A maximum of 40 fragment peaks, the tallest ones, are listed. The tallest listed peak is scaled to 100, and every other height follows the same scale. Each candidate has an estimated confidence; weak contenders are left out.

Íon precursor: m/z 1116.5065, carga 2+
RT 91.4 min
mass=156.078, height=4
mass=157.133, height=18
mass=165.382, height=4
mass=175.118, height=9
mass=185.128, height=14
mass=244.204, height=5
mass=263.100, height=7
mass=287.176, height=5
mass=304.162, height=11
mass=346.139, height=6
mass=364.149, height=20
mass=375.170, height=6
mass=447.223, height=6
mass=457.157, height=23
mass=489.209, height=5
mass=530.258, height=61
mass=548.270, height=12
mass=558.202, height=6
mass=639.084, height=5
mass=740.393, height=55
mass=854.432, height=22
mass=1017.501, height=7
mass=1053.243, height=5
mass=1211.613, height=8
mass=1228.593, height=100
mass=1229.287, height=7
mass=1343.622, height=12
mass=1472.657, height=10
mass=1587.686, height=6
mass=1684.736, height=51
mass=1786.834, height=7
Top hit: AIFDTPDEDPNYNPLPEER
ID confidence: high, 99%
Molecular formula: C98H142N24O36
Calculated mass: 2231.0019 Da
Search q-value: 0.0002
Protein: Derlin-2 (DERL2, Q9GZP9)
Organism: Homo sapiens
Annotated peaks: 157.133 a2, 175.118 y1, 185.128 b2, 263.100 internal FD, 304.162 y2, 346.139 internal FDT-H2O, 364.149 internal FDT, 447.223 b4, 457.157 internal PDED, 489.209 internal PNYN, 530.258 y4, 548.270 b5, 740.393 y6, 854.432 y7, 1017.501 y8, 1228.593 y10, 1343.622 y11, 1472.657 y12, 1587.686 y13, 1684.736 y14

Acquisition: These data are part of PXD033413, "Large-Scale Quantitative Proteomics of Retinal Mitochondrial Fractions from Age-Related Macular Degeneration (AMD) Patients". Sample origin: Homo sapiens. Protein cleavage by trypsin. Data were collected on Orbitrap Fusion Lumos.